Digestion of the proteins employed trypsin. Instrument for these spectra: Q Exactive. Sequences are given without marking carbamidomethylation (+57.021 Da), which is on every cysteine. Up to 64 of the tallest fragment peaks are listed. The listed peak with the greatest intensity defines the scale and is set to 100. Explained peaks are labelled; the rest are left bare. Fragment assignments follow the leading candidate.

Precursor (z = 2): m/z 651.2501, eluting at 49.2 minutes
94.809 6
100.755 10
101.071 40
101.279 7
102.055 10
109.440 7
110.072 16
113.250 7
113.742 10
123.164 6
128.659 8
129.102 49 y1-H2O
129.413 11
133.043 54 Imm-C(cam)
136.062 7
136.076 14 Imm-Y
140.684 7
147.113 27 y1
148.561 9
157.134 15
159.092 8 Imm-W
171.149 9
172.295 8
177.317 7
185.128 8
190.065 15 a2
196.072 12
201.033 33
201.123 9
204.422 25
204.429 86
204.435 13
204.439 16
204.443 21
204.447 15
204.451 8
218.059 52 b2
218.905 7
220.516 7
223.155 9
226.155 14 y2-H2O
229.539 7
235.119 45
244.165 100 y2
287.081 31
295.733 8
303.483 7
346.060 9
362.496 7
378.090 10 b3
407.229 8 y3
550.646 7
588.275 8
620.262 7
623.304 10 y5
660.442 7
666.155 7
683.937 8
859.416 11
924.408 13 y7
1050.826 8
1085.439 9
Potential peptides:
- GCCWDDTYPK [99%]
PTMs: only the fixed ones | Monoisotopic mass: 1300.4853 Da | Mass error: +0.3 ppm | Matched intensity: 37% | Bond coverage: 6 of 9 | Observed mass: 1300.486 Da | Order not shown by the fragments: G1-C2, W4-D5, D6-T7